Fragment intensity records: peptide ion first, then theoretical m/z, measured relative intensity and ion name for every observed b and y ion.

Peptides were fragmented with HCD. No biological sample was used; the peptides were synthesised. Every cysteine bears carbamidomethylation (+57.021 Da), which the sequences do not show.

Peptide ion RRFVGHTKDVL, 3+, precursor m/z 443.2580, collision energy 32
132.102	15	y_1
157.108	1	b_2^2+
231.170	5	y_2
377.217	13	b_6^2+
385.214	3	y_7^2+
427.741	4	b_7^2+
491.788	58	b_8^2+
549.302	100	b_9^2+
575.340	1	y_5
598.836	6	b_10^2+
753.427	2	b_6

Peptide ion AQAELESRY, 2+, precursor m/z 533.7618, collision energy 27
136.074	1	immonium Y
182.081	2	y_1
200.103	89	b_2
271.140	21	b_3
277.632	1	y_4^2+
334.174	1	y_5^2+
338.182	2	y_2
398.695	1	y_6^2+
400.183	8	b_4
425.214	20	y_3
434.214	2	y_7^2+
443.225	4	b_8^2+
498.243	5	y_8^2+
513.267	2	b_5
554.257	25	y_4
642.309	1	b_6
667.341	28	y_5
729.341	1	b_7
796.384	27	y_6
867.421	100	y_7
885.442	1	b_8
995.479	1	y_8

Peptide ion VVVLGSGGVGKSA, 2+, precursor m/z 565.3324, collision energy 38
177.087	4	y_2
199.144	100	b_2
288.161	1	y_7^2+
298.213	28	b_3
305.182	7	y_3
331.677	1	y_8^2+
362.203	19	y_4
416.730	1	y_10^2+
461.272	4	y_5
518.293	4	y_6
575.315	6	y_7
662.347	5	y_8
669.393	1	b_8
719.368	21	y_9
825.483	1	b_10
832.452	12	y_10
931.521	9	y_11
1030.589	1	y_12

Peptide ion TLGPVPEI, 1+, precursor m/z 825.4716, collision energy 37
132.102	1	y_1
215.139	17	b_2
261.145	11	y_2
272.160	14	b_3
358.197	100	y_3
369.213	5	b_4
457.266	2	y_4
468.282	5	b_5
565.334	1	b_6

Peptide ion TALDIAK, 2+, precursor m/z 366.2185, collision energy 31
147.113	31	y_1
173.092	59	b_2
218.150	63	y_2
286.176	1	b_3
331.234	44	y_3
401.203	4	b_4
446.261	46	y_4
559.345	100	y_5
630.382	47	y_6

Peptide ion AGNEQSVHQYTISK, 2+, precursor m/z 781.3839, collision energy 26
147.113	20	y_1
234.145	89	y_2
243.109	12	b_3
347.229	31	y_3
372.151	28	b_4
448.277	41	y_4
500.210	18	b_5
557.749	5	b_10^2+
587.242	7	b_6
595.812	10	y_10^2+
608.273	17	b_11^2+
611.340	32	y_5
660.333	22	y_11^2+
664.815	4	b_12^2+
686.310	9	b_7
708.331	10	b_13^2+
717.355	45	y_12^2+
739.398	34	y_6
745.865	26	y_13^2+
823.369	35	b_8
876.457	100	y_7
951.428	26	b_9
975.526	24	y_8
1062.558	64	y_9
1114.491	28	b_10
1190.616	31	y_10
1215.539	25	b_11
1319.659	4	y_11
1328.623	53	b_12
1415.655	17	b_13

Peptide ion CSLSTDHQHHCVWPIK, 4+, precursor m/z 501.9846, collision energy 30
147.113	81	y_1
248.070	23	b_2
260.197	6	y_2
357.250	51	y_3
447.893	21	y_10^3+
455.180	5	b_11^3+
470.247	50	y_7^2+
488.203	7	b_12^3+
519.917	19	y_12^3+
543.329	28	y_4
548.928	100	y_13^3+
550.230	9	b_13^3+
586.623	43	y_14^3+
602.252	21	b_10^2+
615.634	28	y_15^3+
642.397	10	y_5
671.335	33	y_10^2+
682.267	8	b_11^2+
728.849	20	y_11^2+
731.801	37	b_12^2+
779.373	24	y_12^2+
802.428	26	y_6
822.889	65	y_13^2+

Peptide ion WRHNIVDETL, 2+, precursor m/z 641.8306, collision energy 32
132.102	18	y_1
233.150	50	y_2
343.188	19	b_2
354.190	58	b_5^2+
403.725	16	b_6^2+
461.238	100	b_7^2+
480.247	11	b_3
525.759	41	b_8^2+
576.283	12	b_9^2+
576.288	12	y_5
594.290	35	b_4
707.374	54	b_5
806.442	52	b_6
921.469	71	b_7
1050.512	39	b_8
1151.559	6	b_9